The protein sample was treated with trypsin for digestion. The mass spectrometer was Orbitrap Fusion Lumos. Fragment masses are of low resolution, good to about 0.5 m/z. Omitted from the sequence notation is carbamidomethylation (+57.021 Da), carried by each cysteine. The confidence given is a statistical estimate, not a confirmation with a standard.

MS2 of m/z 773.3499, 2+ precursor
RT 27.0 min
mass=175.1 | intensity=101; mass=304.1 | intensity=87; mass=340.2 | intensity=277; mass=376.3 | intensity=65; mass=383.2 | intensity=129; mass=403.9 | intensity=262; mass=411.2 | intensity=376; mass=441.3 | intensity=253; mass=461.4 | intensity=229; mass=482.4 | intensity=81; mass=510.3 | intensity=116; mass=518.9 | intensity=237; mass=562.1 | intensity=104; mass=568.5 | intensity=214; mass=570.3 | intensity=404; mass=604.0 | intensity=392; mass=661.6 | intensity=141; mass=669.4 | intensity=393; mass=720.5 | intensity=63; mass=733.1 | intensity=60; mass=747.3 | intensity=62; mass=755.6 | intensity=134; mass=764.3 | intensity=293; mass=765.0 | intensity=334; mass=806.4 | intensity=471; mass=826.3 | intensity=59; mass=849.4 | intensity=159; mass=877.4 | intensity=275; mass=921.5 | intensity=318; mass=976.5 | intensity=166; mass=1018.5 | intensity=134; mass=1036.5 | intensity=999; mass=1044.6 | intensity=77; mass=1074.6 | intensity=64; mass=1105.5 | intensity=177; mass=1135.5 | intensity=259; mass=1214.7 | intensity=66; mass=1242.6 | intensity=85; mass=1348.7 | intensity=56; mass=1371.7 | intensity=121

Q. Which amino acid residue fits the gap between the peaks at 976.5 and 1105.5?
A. gap=129.0; residue=glutamate (E); residue mass=129.0

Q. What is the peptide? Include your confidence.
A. [-17.0265]-QLDAVDDHVEHER [0.99]

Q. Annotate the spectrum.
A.
  175.1 y1+
  304.1 y2+
  340.2 b3+
  383.2 a4+
  403.9 y6++
  411.2 b4+
  441.3 y3+
  461.4 y7++
  482.4 a5+
  510.3 b5+
  518.9 y8++
  568.5 y9++
  570.3 y4+
  604.0 y10++
  661.6 y11++
  669.4 y5+
  764.3 precursor-H2O++
  806.4 y6+
  849.4 a8+
  877.4 b8+
  921.5 y7+
  976.5 b9+
  1018.5 y8-H2O+
  1036.5 y8+
  1105.5 b10+
  1135.5 y9+
  1214.7 a11+
  1242.6 b11+
  1371.7 b12+

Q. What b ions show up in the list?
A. b3, b4, b5, b8, b9, b10, b11 and b12.

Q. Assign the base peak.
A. m/z 1036.5 is identified as y8+, representing the last 8 residues (DDHVEHER), charge 1+.